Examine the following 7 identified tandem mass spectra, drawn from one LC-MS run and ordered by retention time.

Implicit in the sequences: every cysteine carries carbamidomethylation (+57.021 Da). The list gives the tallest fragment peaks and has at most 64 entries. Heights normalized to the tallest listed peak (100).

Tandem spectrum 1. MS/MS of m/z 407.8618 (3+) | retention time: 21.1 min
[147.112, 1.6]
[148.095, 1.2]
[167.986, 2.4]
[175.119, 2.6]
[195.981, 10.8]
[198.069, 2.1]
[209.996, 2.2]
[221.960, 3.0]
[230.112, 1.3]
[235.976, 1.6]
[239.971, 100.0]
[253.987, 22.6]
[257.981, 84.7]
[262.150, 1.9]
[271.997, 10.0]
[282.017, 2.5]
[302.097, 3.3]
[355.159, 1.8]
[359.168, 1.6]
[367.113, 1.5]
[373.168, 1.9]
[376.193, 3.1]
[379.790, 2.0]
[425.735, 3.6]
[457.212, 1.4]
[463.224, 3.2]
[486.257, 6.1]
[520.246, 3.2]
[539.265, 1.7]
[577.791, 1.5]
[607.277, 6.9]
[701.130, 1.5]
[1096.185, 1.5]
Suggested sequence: KEDIESGSNSR - strong, 90%
Calculated mass: 1220.5633 Da; Bond coverage: 8 of 10
Annotated peaks:
[147.112, 1.6] none
[148.095, 1.2] none
[167.986, 2.4] none
[175.119, 2.6] y1
[195.981, 10.8] none
[198.069, 2.1] none
[209.996, 2.2] none
[221.960, 3.0] none
[230.112, 1.3] none
[235.976, 1.6] none
[239.971, 100.0] none
[253.987, 22.6] none
[257.981, 84.7] none
[262.150, 1.9] y2
[271.997, 10.0] none
[282.017, 2.5] none
[302.097, 3.3] none
[355.159, 1.8] b3-H2O
[359.168, 1.6] y3-NH3
[367.113, 1.5] none
[373.168, 1.9] b3
[376.193, 3.1] y3
[379.790, 2.0] none
[425.735, 3.6] none
[457.212, 1.4] none
[463.224, 3.2] y4
[486.257, 6.1] b4
[520.246, 3.2] y5
[539.265, 1.7] none
[577.791, 1.5] none
[607.277, 6.9] y6
[701.130, 1.5] none
[1096.185, 1.5] none

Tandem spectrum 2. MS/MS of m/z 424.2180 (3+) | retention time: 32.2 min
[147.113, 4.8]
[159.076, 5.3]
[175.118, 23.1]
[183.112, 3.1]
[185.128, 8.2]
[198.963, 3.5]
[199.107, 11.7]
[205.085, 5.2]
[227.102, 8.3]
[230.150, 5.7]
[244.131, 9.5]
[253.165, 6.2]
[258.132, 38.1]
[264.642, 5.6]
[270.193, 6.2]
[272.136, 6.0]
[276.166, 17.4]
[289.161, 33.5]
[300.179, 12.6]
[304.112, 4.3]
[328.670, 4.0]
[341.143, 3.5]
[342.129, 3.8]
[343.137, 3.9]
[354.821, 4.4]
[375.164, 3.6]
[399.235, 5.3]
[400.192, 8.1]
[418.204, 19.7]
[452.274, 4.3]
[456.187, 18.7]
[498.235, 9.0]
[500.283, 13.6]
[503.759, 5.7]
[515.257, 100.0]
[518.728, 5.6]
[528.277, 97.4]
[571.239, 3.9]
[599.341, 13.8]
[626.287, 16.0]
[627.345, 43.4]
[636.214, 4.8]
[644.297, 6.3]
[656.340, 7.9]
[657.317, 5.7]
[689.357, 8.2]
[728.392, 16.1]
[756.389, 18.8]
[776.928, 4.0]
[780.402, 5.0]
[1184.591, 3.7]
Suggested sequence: IREEVEPENR - very strong, 99%
Calculated mass: 1269.6313 Da; Bond coverage: 8 of 9
Annotated peaks:
[147.113, 4.8] none
[159.076, 5.3] none
[175.118, 23.1] y1
[183.112, 3.1] none
[185.128, 8.2] none
[198.963, 3.5] none
[199.107, 11.7] internal EP-CO
[205.085, 5.2] none
[227.102, 8.3] internal EP
[230.150, 5.7] none
[244.131, 9.5] none
[253.165, 6.2] b2-NH3
[258.132, 38.1] y4(2+)
[264.642, 5.6] b4(2+)
[270.193, 6.2] b2
[272.136, 6.0] y2-NH3
[276.166, 17.4] none
[289.161, 33.5] y2
[300.179, 12.6] none
[304.112, 4.3] none
[328.670, 4.0] none
[341.143, 3.5] internal PEN
[342.129, 3.8] none
[343.137, 3.9] none
[354.821, 4.4] none
[375.164, 3.6] none
[399.235, 5.3] b3
[400.192, 8.1] y3-H2O
[418.204, 19.7] y3
[452.274, 4.3] none
[456.187, 18.7] none
[498.235, 9.0] y4-NH3
[500.283, 13.6] a4
[503.759, 5.7] none
[515.257, 100.0] y4
[518.728, 5.6] none
[528.277, 97.4] b4
[571.239, 3.9] none
[599.341, 13.8] none
[626.287, 16.0] y5-H2O
[627.345, 43.4] b5
[636.214, 4.8] none
[644.297, 6.3] y5
[656.340, 7.9] none
[657.317, 5.7] none
[689.357, 8.2] none
[728.392, 16.1] a6
[756.389, 18.8] b6
[776.928, 4.0] none
[780.402, 5.0] none
[1184.591, 3.7] none

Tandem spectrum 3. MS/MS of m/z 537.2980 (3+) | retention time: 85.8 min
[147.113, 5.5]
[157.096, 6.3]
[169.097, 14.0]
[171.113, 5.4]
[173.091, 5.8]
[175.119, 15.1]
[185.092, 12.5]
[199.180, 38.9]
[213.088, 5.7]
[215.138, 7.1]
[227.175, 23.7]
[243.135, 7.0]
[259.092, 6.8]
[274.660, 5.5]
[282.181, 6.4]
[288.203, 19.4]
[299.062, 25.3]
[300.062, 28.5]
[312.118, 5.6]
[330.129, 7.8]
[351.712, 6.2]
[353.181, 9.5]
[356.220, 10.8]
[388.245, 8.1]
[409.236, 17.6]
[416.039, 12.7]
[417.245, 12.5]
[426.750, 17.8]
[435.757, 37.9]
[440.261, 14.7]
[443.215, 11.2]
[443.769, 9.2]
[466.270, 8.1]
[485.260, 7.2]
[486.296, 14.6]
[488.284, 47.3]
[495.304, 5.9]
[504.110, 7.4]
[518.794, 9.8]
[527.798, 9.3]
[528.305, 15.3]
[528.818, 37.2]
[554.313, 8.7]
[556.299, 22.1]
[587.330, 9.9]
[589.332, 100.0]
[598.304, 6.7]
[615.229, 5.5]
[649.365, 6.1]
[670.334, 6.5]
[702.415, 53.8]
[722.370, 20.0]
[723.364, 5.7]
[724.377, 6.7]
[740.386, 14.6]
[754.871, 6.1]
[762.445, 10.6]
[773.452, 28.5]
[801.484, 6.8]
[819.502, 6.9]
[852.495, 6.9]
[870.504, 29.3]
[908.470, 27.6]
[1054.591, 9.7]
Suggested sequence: LLEEAPSPALTAELR - very strong, 99%
Calculated mass: 1608.8723 Da; Bond coverage: 12 of 14
Annotated peaks:
[147.113, 5.5] none
[157.096, 6.3] internal PS-CO
[169.097, 14.0] internal AP
[171.113, 5.4] none
[173.091, 5.8] internal TA
[175.119, 15.1] y1
[185.092, 12.5] internal PS
[199.180, 38.9] a2
[213.088, 5.7] none
[215.138, 7.1] internal LT
[227.175, 23.7] b2
[243.135, 7.0] internal LE
[259.092, 6.8] internal EE
[274.660, 5.5] none
[282.181, 6.4] internal PAL
[288.203, 19.4] y2
[299.062, 25.3] none
[300.062, 28.5] none
[312.118, 5.6] internal EEA-H2O
[330.129, 7.8] internal EEA
[351.712, 6.2] y6(2+)
[353.181, 9.5] internal APSP
[356.220, 10.8] b3
[388.245, 8.1] none
[409.236, 17.6] none
[416.039, 12.7] none
[417.245, 12.5] y3
[426.750, 17.8] y8-H2O(2+)
[435.757, 37.9] y8(2+)
[440.261, 14.7] none
[443.215, 11.2] internal LEEA
[443.769, 9.2] none
[466.270, 8.1] internal PSPAL
[485.260, 7.2] b4
[486.296, 14.6] none
[488.284, 47.3] y4
[495.304, 5.9] none
[504.110, 7.4] none
[518.794, 9.8] y10-H2O(2+)
[527.798, 9.3] y10(2+)
[528.305, 15.3] a5
[528.818, 37.2] none
[554.313, 8.7] y11-H2O(2+)
[556.299, 22.1] b5
[587.330, 9.9] none
[589.332, 100.0] y5
[598.304, 6.7] none
[615.229, 5.5] none
[649.365, 6.1] none
[670.334, 6.5] none
[702.415, 53.8] y6
[722.370, 20.0] b7-H2O
[723.364, 5.7] none
[724.377, 6.7] none
[740.386, 14.6] b7
[754.871, 6.1] none
[762.445, 10.6] none
[773.452, 28.5] y7
[801.484, 6.8] none
[819.502, 6.9] none
[852.495, 6.9] y8-H2O
[870.504, 29.3] y8
[908.470, 27.6] b9
[1054.591, 9.7] y10

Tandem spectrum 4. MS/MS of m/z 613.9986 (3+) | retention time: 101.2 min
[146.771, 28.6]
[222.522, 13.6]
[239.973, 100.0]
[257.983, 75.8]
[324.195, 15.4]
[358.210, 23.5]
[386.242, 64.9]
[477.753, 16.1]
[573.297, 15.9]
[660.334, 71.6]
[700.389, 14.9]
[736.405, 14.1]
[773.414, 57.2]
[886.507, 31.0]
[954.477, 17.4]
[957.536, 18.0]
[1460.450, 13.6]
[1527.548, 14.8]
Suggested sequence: ELVADAVNAAILSTNPNK - strong, 90%
Calculated mass: 1838.9738 Da; Bond coverage: 6 of 17
Annotated peaks:
[146.771, 28.6] none
[222.522, 13.6] none
[239.973, 100.0] none
[257.983, 75.8] none
[324.195, 15.4] b3-H2O
[358.210, 23.5] y3
[386.242, 64.9] none
[477.753, 16.1] none
[573.297, 15.9] y5
[660.334, 71.6] y6
[700.389, 14.9] none
[736.405, 14.1] none
[773.414, 57.2] y7
[886.507, 31.0] y8
[954.477, 17.4] b10
[957.536, 18.0] y9
[1460.450, 13.6] none
[1527.548, 14.8] none

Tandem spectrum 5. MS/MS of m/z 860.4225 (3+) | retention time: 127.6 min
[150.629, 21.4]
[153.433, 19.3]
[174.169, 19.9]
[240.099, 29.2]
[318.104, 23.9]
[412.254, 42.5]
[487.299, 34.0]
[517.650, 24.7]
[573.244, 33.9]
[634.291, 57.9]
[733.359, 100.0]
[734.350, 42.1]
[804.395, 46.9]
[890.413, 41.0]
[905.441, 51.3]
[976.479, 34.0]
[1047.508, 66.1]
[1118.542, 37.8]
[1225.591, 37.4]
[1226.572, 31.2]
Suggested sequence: EQWFLDALNLGSSAAATAVSNGGSGR - strong, 90%
Calculated mass: 2578.2412 Da; Bond coverage: 9 of 25
Annotated peaks:
[150.629, 21.4] none
[153.433, 19.3] none
[174.169, 19.9] none
[240.099, 29.2] b2-H2O
[318.104, 23.9] none
[412.254, 42.5] internal ALNL
[487.299, 34.0] none
[517.650, 24.7] none
[573.244, 33.9] b4-H2O
[634.291, 57.9] y7
[733.359, 100.0] y8
[734.350, 42.1] none
[804.395, 46.9] y9
[890.413, 41.0] b7
[905.441, 51.3] y10
[976.479, 34.0] y11
[1047.508, 66.1] y12
[1118.542, 37.8] y13
[1225.591, 37.4] y25(2+)
[1226.572, 31.2] none

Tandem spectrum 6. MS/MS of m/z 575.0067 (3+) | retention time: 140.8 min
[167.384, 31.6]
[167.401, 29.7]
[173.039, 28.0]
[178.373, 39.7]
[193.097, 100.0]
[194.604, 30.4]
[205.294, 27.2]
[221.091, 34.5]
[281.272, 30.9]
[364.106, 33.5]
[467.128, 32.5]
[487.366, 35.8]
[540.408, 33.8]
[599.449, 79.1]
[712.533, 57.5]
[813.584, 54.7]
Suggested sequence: GYNSLEVFTILLLLK - strong, 90%
Calculated mass: 1721.9968 Da; Bond coverage: 4 of 14
Annotated peaks:
[167.384, 31.6] none
[167.401, 29.7] none
[173.039, 28.0] none
[178.373, 39.7] none
[193.097, 100.0] a2
[194.604, 30.4] none
[205.294, 27.2] none
[221.091, 34.5] b2
[281.272, 30.9] none
[364.106, 33.5] none
[467.128, 32.5] none
[487.366, 35.8] none
[540.408, 33.8] none
[599.449, 79.1] y5
[712.533, 57.5] y6
[813.584, 54.7] y7

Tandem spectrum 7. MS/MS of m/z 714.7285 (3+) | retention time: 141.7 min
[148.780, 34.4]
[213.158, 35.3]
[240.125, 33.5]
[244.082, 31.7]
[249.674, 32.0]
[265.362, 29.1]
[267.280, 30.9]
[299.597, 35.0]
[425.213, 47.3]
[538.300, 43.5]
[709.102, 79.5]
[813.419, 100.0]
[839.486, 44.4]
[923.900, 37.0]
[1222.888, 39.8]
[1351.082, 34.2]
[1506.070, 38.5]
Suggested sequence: IVTESPLVVMFLFQLYSR - strong, 90%
Calculated mass: 2141.1595 Da; Bond coverage: 5 of 17
Annotated peaks:
[148.780, 34.4] none
[213.158, 35.3] b2
[240.125, 33.5] none
[244.082, 31.7] none
[249.674, 32.0] none
[265.362, 29.1] none
[267.280, 30.9] none
[299.597, 35.0] none
[425.213, 47.3] y3
[538.300, 43.5] y4
[709.102, 79.5] none
[813.419, 100.0] y6
[839.486, 44.4] b8
[923.900, 37.0] none
[1222.888, 39.8] none
[1351.082, 34.2] none
[1506.070, 38.5] none

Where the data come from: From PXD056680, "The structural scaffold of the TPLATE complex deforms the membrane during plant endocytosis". Organism of origin: Arabidopsis thaliana. Purified TPLATE complex crosslinked with DSSO in solution, reduced, alkylated, Trypsin/LysC digested; nanoLC on 50 cm μPAC C18 column, Orbitrap Fusion Lumos data-dependent acquisition with stepped HCD. The proteins underwent trypsin digestion.